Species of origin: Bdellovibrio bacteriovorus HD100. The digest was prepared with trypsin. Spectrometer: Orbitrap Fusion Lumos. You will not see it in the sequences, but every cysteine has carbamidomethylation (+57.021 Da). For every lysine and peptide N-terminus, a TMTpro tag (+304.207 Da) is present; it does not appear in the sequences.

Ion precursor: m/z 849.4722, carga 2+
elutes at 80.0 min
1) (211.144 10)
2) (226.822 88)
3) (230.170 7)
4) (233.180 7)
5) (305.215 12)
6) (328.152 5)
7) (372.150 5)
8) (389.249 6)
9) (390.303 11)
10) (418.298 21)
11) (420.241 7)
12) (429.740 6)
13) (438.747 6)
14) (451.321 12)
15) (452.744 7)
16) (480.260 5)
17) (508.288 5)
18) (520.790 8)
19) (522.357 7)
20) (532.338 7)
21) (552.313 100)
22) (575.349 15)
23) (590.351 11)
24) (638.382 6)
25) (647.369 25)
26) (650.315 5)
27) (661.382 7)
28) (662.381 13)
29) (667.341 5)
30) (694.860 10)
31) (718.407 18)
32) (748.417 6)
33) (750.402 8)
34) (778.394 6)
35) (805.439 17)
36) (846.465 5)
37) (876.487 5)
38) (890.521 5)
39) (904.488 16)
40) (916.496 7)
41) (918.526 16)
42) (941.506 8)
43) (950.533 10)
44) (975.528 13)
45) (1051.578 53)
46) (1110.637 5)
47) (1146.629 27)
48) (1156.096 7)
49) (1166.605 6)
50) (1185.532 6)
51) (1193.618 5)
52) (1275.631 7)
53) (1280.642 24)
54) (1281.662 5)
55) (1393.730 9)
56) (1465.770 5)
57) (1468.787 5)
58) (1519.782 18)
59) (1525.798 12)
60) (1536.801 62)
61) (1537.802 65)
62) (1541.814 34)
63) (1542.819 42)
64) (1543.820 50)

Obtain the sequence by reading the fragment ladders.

Converting the precursor at m/z 849.4722 (2+) to neutral mass gives 1696.930 Da.

In the y series, reading runs from the C-terminus and begins at water plus a proton (19.018):
y? 389.249: +370.231 = an open gap
y? 552.313: +163.064 = Y
y? 667.341: +115.028 = D
y? 950.533: +283.192 = an open gap
y? 1051.578: +101.045 = T
y? 1166.605: +115.027 = D
y? 1280.642: +114.037 = N
Delta (MH+ - last y): 417.30 = L/I with the terminal +304.21

b series read N-terminus first; origin at a proton (1.007):
b1 418.298: +417.291 = L/I with the terminal +304.21
b2 532.338: +114.040 = N
b3 647.369: +115.031 = D
b4 748.417: +101.048 = T
b5 805.439: +57.022 = G
b6 918.526: +113.087 = L/I
b8 1146.629: +228.103 = a gap consistent with D + L/I, or E + V, or M + P, or N + N

b 918.526 plus y 667.341 differs from the neutral mass plus two protons by 113.08 = L/I

Partial sequence: LNDTGLLDY[gap 370.231]. Leu and Ile weigh the same, so both are written L.

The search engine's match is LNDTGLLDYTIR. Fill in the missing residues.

TIR accounts for the 370.231 gap (calc. 370.233).
The peptide's calculated mass is 1696.932 Da.

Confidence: 0.99
Interpreted peaks: whole tag = 305.215; y3 = 389.249; a1 = 390.303; b1 = 418.298; y7-17(2+) = 438.747; b2 = 532.338; y4 = 552.313; b3 = 647.369; y5-17 = 650.315; y5 = 667.341; b4 = 748.417; b5 = 805.439; y7-17 = 876.487; a6 = 890.521; b6 = 918.526; y8 = 950.533; y9 = 1051.578; b8 = 1146.629; y10 = 1166.605; y11 = 1280.642; b10-17 = 1393.730